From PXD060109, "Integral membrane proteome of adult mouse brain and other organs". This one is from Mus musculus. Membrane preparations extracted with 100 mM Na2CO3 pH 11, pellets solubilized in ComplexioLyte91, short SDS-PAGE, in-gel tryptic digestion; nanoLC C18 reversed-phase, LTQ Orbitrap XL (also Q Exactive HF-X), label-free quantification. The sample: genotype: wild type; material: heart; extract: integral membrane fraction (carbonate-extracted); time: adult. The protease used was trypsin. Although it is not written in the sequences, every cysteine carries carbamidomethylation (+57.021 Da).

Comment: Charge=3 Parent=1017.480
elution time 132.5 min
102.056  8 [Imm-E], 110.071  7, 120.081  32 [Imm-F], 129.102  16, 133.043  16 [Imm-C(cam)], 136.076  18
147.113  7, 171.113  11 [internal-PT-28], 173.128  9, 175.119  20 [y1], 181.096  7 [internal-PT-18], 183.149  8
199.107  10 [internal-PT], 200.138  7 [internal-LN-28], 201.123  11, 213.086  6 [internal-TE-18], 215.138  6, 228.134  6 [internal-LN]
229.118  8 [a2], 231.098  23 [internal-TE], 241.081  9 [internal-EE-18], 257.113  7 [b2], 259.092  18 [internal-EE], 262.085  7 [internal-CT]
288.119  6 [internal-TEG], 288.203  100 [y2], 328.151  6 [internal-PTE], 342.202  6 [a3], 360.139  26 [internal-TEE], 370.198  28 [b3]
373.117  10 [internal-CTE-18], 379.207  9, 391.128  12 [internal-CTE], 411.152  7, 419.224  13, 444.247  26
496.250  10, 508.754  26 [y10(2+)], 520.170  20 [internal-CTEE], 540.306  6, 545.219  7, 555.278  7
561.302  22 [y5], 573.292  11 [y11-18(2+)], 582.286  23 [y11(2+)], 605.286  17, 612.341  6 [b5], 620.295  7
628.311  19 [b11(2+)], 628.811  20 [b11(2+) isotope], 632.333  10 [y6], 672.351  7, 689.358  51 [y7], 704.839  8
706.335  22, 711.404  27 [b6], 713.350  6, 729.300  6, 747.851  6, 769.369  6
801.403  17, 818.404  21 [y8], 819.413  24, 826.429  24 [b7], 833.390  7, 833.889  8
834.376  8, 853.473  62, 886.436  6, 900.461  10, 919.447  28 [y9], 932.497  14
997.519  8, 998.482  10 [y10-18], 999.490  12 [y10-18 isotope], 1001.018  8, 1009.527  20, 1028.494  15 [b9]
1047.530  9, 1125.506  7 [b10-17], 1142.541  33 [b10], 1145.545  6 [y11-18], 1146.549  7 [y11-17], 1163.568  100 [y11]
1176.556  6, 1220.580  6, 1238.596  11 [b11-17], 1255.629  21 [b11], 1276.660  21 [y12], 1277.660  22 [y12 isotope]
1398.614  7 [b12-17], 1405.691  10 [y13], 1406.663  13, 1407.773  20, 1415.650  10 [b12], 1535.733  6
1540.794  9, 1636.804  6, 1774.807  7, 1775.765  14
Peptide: (+27.99)-DLLNKVDSDNLCTEEIFPTEGAGTDLR
Assignment confidence: 0.70
Precursor neutral mass: 3049.418 Da